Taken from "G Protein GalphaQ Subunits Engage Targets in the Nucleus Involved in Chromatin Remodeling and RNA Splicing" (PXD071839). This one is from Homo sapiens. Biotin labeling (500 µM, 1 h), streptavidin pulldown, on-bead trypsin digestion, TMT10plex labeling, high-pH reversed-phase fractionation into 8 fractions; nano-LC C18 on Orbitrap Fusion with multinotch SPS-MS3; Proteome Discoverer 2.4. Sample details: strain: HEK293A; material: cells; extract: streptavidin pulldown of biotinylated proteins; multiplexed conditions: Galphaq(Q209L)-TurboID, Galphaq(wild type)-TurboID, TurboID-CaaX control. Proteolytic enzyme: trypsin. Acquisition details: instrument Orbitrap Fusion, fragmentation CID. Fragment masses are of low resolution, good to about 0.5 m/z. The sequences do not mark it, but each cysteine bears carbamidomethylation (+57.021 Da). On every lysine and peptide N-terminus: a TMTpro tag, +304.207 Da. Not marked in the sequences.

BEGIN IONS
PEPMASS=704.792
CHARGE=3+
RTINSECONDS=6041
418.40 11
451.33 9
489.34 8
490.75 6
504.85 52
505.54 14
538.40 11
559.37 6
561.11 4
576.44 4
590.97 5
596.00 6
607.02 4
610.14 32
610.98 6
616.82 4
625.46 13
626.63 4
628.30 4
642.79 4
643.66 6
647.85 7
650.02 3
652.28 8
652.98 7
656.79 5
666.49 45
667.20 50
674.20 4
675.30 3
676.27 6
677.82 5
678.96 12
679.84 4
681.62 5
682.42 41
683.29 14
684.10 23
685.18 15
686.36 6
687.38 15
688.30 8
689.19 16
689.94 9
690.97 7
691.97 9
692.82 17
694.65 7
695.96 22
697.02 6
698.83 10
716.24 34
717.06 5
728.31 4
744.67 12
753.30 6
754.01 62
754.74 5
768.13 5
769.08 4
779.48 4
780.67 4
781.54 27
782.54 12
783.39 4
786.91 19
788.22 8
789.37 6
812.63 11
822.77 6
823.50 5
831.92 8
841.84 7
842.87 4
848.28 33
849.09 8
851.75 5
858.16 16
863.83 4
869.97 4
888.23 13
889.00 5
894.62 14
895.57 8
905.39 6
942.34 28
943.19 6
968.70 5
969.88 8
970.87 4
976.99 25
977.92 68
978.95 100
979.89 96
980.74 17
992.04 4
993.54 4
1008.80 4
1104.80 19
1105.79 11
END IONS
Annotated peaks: 451.33 (y1 +K) | 538.40 (y2 +S) | 625.46 (y3 +S) | 682.42 (y4 +G) | 781.54 (y5 +V) | 894.62 (y6 +I) | 1104.80 (y8 +PI) | 812.63 (y10++ +SK) | 848.28 (y11++ +A) | 418.40 (b1 +I) | 489.34 (b2 +A) | 576.44 (b3 +S) | 1008.80 (b4 +K) | 610.14 (b6++ +PI) | 666.49 (b7++ +I) | 716.24 (b8++ +V) | 744.67 (b9++ +G) | 831.92 (b11++ +SS) | 626.63 (y3 13C) | 683.29 (y4 13C) | 782.54 (y5 13C) | 895.57 (y6 13C)
Hits:
* IASKPIIVGSSK (99%)
Modifications: only the fixed ones; Backbone bonds with an ion: 10 of 11; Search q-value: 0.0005; Protein: Phosphatidylinositol-3,5-bisphosphate 3-phosphatase MTMR6 (MTMR6, Q9Y217); Position in protein: 168-179; Taxon: Homo sapiens; Precursor neutral mass: 2111.354 Da; Residues whose order the peaks leave open: P5-I6